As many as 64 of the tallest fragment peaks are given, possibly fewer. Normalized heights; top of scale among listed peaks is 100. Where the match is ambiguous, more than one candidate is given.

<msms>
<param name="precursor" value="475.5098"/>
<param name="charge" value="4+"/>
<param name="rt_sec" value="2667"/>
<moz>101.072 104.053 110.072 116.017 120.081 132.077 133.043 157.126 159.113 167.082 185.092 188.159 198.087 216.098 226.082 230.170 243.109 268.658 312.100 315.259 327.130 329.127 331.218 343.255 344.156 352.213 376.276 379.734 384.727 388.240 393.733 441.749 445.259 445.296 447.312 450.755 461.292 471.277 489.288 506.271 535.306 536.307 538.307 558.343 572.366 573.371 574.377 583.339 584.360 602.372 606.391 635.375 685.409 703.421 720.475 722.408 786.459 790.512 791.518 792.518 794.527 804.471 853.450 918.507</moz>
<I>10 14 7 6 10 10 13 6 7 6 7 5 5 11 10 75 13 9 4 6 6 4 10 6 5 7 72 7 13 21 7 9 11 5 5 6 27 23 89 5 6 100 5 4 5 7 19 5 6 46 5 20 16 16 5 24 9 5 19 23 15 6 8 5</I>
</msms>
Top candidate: (+229.16)-TGTLTTNQMSVC(+57.02)K(+229.16), confident
Theoretical neutral mass: 1898.0007 Da
Error: +4.9 ppm
Cleavages seen: 12 of 12
Precursor neutral mass: 1898.010 Da
Peak labels: 376.276 y1, 536.307 y2, 268.658 y2^2, 635.375 y3, 722.408 y4, 853.450 y5, 331.218 b1, 388.240 b2, 489.288 b3, 602.372 b4, 703.421 b5, 804.471 b6, 918.507 b7, 471.277 b3-18, 584.360 b4-18, 685.409 b5-18, 786.459 b6-18, 461.292 a3, 574.377 a4, 198.087 TN-18 internal, 216.098 TN internal, 243.109 NQ internal, 344.156 TNQ internal, 101.072 immonium Q, 104.053 immonium M, 133.043 immonium C(cam), 230.170 intact tag

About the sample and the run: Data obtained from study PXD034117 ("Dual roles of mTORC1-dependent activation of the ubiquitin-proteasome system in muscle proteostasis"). Species of origin: Mus musculus. The sample: material: skeletal muscle. Protease used: trypsin. Recorded on Q Exactive HF.